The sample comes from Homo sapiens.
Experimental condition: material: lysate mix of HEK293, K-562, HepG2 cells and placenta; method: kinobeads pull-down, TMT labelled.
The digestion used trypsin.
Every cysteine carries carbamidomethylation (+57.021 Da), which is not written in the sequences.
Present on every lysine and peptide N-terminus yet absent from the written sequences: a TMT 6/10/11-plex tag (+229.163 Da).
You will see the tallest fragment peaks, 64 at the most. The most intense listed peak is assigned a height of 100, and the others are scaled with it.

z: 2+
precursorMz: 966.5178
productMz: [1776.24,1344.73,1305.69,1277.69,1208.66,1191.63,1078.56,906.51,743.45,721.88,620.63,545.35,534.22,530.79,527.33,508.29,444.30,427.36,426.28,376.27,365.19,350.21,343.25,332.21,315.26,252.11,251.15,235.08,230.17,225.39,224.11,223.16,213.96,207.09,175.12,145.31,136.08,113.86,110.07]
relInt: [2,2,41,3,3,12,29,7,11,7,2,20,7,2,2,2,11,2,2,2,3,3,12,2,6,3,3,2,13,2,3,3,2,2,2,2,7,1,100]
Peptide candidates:
#1 LTTPTYGDLNHLVSAT (prob. 99%)
PTMs: only the fixed ones
Chemical formula: C83[13C]4H139N20[15N]O28
Monoisotopic mass: 1931.0203 Da
Error: +0.4 ppm
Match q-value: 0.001
Termini: one end was not made by the enzyme
Stretches of unproven order: P4-T5, G7-D8, L12-T16
Ion assignments: b1 343.25 | b2 444.30 | b3 545.35 | b5 743.45 | b6 906.51 | b8 1078.56 | b9 1191.63 | b10 1305.69 | b11²⁺ 721.88 | b2-H2O 426.28 | b3-H2O 527.33 | a1 315.26 | a10 1277.69 | int HL-CO 223.16 | int NH-CO 224.11 | int HL 251.15 | int NH 252.11 | int HLV 350.21 | int LNH 365.19 | int PTYGD 534.22 | imm(H) 110.07 | imm(Y) 136.08 | tag ion 230.17